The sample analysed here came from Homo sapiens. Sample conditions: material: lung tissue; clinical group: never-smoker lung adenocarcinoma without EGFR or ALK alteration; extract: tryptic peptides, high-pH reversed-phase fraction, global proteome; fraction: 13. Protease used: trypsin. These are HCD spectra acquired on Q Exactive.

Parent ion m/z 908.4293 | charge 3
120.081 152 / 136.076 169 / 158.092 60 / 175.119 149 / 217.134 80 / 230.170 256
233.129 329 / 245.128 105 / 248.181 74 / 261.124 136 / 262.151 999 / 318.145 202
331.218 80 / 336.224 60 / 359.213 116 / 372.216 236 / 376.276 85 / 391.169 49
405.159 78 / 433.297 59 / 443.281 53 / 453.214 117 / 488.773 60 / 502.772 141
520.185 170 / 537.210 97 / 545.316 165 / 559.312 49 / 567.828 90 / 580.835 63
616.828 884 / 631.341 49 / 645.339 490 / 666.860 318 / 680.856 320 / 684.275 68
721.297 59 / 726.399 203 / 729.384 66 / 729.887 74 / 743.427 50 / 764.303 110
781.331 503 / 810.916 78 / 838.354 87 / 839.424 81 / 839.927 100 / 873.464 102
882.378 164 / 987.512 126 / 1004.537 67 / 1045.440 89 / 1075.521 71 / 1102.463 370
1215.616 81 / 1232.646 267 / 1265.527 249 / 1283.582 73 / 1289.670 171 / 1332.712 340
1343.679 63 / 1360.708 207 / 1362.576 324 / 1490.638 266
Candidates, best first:
1. [TMT6plex]-ELRDFNLDGAPYGYTPFC[Carbamidomethyl]DSR selected as M+1 (confidence 90%)
Intensity explained: 87%; Residues the ladder does not order: L2-D4, F5-N6, C18-D19
What each peak is: 120.081 immonium F, 136.076 immonium Y, 158.092 y1-NH3, 175.119 y1, 217.134 internal PF-CO, 230.170 cleaved tag, 233.129 internal PY-CO, 245.128 internal PF, 261.124 internal PY, 262.151 y2, 318.145 internal PYG, 331.218 a1, 359.213 b1, 372.216 b4(2+), 391.169 y6(2+), 405.159 internal PFC[Carbamidomethyl], 502.772 b6(2+), 520.185 y4-NH3, 537.210 y4, 559.312 b7(2+), 616.828 b8(2+), 645.339 b9(2+), 680.856 b10(2+), 684.275 y5, 726.399 b4-NH3, 729.384 b11(2+), 729.887 b11(2+)+i, 743.427 b4, 764.303 y6-NH3, 781.331 y6, 810.916 b12(2+), 839.424 b13(2+), 839.927 b13(2+)+i, 873.464 b5-NH3, 882.378 y7, 987.512 b6-NH3, 1004.537 b6, 1045.440 y8, 1102.463 y9, 1215.616 b8-NH3, 1232.646 b8, 1265.527 y10, 1289.670 b9, 1332.712 a10, 1343.679 b10-NH3, 1360.708 b10, 1362.576 y11, 1490.638 y13